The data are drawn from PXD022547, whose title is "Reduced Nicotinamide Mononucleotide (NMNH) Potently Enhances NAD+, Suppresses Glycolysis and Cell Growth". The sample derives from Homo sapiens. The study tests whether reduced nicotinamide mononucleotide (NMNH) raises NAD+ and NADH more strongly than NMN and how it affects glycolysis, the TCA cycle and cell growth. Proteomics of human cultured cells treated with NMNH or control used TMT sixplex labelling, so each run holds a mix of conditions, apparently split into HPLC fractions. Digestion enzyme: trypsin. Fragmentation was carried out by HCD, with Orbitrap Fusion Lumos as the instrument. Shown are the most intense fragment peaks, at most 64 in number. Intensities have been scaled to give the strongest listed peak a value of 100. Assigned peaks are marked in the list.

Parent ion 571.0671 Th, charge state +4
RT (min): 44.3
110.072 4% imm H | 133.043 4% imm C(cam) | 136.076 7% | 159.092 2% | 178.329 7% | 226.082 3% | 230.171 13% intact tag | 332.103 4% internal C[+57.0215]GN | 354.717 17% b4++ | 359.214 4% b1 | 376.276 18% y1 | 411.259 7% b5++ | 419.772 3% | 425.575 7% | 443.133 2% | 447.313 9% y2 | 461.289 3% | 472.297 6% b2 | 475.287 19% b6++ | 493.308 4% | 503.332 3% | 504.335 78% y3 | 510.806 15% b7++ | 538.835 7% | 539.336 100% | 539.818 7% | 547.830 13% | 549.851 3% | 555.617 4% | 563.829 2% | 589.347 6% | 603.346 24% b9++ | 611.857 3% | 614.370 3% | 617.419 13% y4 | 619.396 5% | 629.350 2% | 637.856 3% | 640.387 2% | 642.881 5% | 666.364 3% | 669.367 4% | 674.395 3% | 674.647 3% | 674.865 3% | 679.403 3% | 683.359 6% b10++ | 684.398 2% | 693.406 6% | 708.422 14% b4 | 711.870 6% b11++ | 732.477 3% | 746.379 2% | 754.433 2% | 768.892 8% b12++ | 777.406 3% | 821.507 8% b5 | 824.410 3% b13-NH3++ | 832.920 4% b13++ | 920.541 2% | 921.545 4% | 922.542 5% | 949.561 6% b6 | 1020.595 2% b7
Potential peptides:
- [+229.1629]-EIVHIQAGQC[+57.0215]GNQIGAK[+229.1629] (toss-up)
- [+229.1629]-EIVHLQAGQC[+57.0215]GNQIGAK[+229.1629] (toss-up)